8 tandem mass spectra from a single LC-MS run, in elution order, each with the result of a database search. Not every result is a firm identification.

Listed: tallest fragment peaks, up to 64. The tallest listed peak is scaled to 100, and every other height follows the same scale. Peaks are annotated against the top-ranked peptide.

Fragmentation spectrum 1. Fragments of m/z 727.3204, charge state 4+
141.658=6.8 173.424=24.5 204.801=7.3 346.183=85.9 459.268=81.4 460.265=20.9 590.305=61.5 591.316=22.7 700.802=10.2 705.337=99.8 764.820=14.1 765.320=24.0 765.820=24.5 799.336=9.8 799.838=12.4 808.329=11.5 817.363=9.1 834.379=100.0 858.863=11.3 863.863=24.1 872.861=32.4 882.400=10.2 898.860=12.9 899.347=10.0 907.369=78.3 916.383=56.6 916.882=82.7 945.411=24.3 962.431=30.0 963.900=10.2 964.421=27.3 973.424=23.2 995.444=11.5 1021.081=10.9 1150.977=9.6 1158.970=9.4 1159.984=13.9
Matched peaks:
y3 +GNR	346.183
y4 +L	459.268
y5 +M	590.305
y6 +D	705.337
y7 +E	834.379
y8 +Q	962.431
b13++	764.820
b14++ +S	808.329
b15++ +E	872.861
b16++ +S	916.383
b20++	1158.970
y7-NH3	817.363
y8-NH3	945.411
b14-H2O++	799.336
b14-NH3++	799.838
b15-H2O++	863.863
b16-H2O++	907.369
b17-H2O++	963.900
b17-NH3++	964.421
b13++ isotope	765.320
b13++ 2nd isotope	765.820
b16++ isotope	916.882
Interpretation: LTDTSKDEENHEESESLQEDMLGNR
Probability correct: 90%
Formula: C115H184N34O52S
Precursor neutral mass: 2905.252 Da

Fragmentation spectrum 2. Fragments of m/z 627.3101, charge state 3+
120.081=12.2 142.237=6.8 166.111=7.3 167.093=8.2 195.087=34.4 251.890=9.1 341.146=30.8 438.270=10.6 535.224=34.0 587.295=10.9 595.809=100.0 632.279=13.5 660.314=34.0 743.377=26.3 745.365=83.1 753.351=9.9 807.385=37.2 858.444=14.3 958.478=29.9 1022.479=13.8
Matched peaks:
y6	660.314
y7 +F	807.385
y9 +SQ	1022.479
b2 +GH	195.087
b5 +PQD	535.224
b6 +P	632.279
b7 +L	745.365
b8 +L	858.444
y9-CH4SO	958.478
a2	167.093
internal PQD	341.146
immonium F	120.081
Interpretation: GHPQDPLLSQFSAM(+15.99)AHK
Probability correct: 90%
Formula: C82H126N24O25S
Precursor neutral mass: 1878.908 Da

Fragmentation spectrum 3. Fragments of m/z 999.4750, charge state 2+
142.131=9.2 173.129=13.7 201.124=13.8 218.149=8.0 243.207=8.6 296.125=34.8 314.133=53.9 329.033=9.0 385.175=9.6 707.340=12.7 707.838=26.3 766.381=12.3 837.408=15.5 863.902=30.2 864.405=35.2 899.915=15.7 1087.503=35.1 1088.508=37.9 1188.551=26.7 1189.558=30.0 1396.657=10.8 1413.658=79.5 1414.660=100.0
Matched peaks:
y2 +AK	218.149
y6	766.381
y7 +A	837.408
y9 +SY	1087.503
y10 +T	1188.551
y12 +PQ	1413.658
y12++	707.340
y15++ +PTD	863.902
b2 +SL	201.124
y12-NH3	1396.657
a2	173.129
internal PTD-H2O	296.125
internal PTD	314.133
y15++ isotope	864.405
y9 isotope	1088.508
y10 isotope	1189.558
y12 isotope	1414.660
Interpretation: SLAPTDPQTSYAQEQYAK
Probability correct: 90%
Formula: C87H132N22O32
Precursor neutral mass: 1996.935 Da

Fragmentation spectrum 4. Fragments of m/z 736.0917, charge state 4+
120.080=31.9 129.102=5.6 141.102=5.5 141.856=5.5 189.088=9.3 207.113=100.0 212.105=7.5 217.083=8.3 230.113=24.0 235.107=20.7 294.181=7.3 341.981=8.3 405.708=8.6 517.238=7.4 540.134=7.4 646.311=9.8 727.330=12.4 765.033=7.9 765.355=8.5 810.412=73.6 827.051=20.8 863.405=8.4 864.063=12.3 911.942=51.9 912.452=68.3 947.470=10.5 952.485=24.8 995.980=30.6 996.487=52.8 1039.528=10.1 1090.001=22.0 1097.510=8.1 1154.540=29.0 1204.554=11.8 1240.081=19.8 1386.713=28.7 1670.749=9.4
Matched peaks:
y2 +FK	294.181
y8	810.412
y8++	405.708
y10 +GE	996.487
y11 +T	1097.510
y12 +G	1154.540
y13++ +H	646.311
y16 +EYS	1670.749
y21++	1090.001
b2 +SF	235.107
y1-H2O	129.102
b5-H2O	517.238
a2	207.113
internal TQ	230.113
immonium F	120.080
Interpretation: SFTQADISQGHVEYSHGTGEPGGSFAFK
Probability correct: 90%
Formula: C130H185N35O44
Precursor neutral mass: 2940.338 Da

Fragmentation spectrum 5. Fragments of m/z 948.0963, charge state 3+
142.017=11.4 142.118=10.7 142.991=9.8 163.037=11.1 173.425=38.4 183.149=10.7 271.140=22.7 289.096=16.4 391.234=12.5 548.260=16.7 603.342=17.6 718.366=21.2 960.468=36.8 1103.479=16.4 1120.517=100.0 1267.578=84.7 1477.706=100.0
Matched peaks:
y5	603.342
y6 +D	718.366
y8 +NQ	960.468
y9 +C(+57.02)	1120.517
y10 +F	1267.578
y12 +PL	1477.706
b3 +NGV	271.140
y9-NH3	1103.479
internal QC(+57.02)	289.096
Interpretation: NGVAQC(+57.02)FTAQC(+57.02)QPLFC(+57.02)NQDETVVR
Probability correct: 90%
Formula: C118H184N36O40S3
Precursor neutral mass: 2841.267 Da

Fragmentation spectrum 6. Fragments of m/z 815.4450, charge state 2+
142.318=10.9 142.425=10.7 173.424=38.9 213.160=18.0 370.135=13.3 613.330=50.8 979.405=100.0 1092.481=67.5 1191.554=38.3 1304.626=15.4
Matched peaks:
y8	979.405
y9 +L	1092.481
y10 +V	1191.554
y11 +L	1304.626
b2 +VL	213.160
Interpretation: VLLLVLGC(+57.02)AVQC(+57.02)ER
Probability correct: 90%
Formula: C70H124N20O20S2
Precursor neutral mass: 1628.875 Da

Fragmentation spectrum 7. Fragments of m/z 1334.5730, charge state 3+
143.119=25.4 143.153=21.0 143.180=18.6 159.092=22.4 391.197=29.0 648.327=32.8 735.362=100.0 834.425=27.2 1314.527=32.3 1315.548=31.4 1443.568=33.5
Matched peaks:
y3 +SER	391.197
y6 +SGI	648.327
y7 +S	735.362
y8 +V	834.425
y11 +C(+57.02)C(+57.02)C(+57.02)	1314.527
y12 +E	1443.568
immonium W	159.092
Interpretation: LSEDEWTSQAHPGYGAGTGLLAWMEC(+57.02)C(+57.02)C(+57.02)VSSGISER
Probability correct: 60%
Close rivals: something else, 40%
Precursor neutral mass: 4000.697 Da

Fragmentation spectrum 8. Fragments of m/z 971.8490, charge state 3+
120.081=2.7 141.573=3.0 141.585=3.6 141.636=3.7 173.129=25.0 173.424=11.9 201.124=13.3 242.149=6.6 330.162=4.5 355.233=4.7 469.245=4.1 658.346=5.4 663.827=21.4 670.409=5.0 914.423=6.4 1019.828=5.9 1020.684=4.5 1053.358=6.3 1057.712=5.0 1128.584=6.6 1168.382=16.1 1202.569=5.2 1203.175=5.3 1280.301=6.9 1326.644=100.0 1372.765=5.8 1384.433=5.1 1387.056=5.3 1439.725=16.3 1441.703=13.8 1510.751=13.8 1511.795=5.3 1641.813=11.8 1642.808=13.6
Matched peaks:
y7	914.423
y11	1326.644
y11++	663.827
y12 +L	1439.725
y13 +A	1510.751
y14 +M	1641.813
y19++	1128.584
b2 +SL	201.124
b3 +E	330.162
b7	658.346
a2	173.129
internal IQ	242.149
internal IQL	355.233
immonium F	120.081
y14 isotope	1642.808
Interpretation: SLEASGLFIQLLMALPTTIC(+57.02)HAELER
Probability correct: 90%
Formula: C129H213N33O39S2
Precursor neutral mass: 2912.525 Da

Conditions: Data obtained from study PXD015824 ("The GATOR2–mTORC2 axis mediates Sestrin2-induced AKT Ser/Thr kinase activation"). The material is from Homo sapiens. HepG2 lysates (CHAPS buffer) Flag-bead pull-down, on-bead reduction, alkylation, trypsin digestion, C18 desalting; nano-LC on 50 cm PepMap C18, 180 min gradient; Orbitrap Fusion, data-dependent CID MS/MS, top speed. The sample: strain: HepG2; material: cell lysate; extract: anti-Flag pull-down; time: 24 h after adenovirus. enzyme=trypsin. Fragmentation by HCD; spectra measured on Orbitrap Fusion.